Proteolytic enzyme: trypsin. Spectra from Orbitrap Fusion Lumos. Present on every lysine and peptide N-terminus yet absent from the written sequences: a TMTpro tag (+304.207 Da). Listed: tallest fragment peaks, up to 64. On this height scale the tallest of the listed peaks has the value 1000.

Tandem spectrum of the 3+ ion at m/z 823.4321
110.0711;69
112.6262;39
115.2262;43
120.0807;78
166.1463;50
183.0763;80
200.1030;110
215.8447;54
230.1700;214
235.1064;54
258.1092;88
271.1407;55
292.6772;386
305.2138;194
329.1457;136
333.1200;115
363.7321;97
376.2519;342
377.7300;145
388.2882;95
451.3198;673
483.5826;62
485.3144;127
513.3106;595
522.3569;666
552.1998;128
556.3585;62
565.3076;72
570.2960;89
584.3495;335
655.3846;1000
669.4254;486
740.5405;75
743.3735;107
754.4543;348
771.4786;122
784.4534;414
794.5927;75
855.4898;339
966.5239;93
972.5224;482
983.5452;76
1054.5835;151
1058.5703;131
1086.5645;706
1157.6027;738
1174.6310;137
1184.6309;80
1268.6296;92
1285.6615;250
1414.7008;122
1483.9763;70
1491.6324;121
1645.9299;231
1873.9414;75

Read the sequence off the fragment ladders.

The uncharged mass of the precursor at m/z 823.4321 (3+) is 2467.274 Da.

Take water plus a proton (19.018) as the start and read the y series from the C-terminus:
y1 451.3198: +432.3020 = K(+304.21)
y2 522.3569: +71.0371 = A
y3 669.4254: +147.0685 = F
y4 784.4534: +115.0280 = D
y5 855.4898: +71.0364 = A
y6 983.5452: +128.0554 = Q
y7 1054.5835: +71.0383 = A
MH+ minus the last y ion: 1413.70 = a gap of unknown composition

b-ion ladder, read starting at the N-terminus, from a single proton (1.007):
b1 376.2519: +375.2446 = A with the terminal +304.21
b2 513.3106: +137.0587 = H
b3 584.3495: +71.0389 = A
b4 655.3846: +71.0351 = A
b5 754.4543: +99.0697 = V
b ion 972.5224: +218.0681 = possibly A + M(+15.99), or M + S
b ion 1086.5645: +114.0421 = N
b ion 1157.6027: +71.0382 = A
b ion 1285.6615: +128.0588 = Q
b ion 1414.7008: +129.0393 = E

Sequence with mass gaps: AHAAV(218.0681 Da)NAQEAQADFAK.

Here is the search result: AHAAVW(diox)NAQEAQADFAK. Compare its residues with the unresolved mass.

W(diox) accounts for the 218.0681 gap (calc. 218.069).
The peptide's calculated mass is 2467.274 Da.

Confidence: fairly high, 90%
Peak assignments: immonium H 110.07, immonium F 120.08, internal-AQ 200.10, internal-QE 258.11, internal-AQA 271.14, b3 2+ 292.68, tag ion 305.21, internal-AQE 329.15, internal-W(diox)N 333.12, b1 376.25, b5 2+ 377.73, y1 451.32, a2 485.31, b2 513.31, y2 522.36, a3 556.36, b8-H2O 2+ 570.30, b3 584.35, b4 655.38, y3 669.43, b11 2+ 743.37, b5 754.45, y4 784.45, y5 855.49, y6-NH3 966.52, b6 972.52, y6 983.55, y7 1054.58, a7 1058.57, b7 1086.56, b8 1157.60, b9-NH3 1268.63, b9 1285.66, b10 1414.70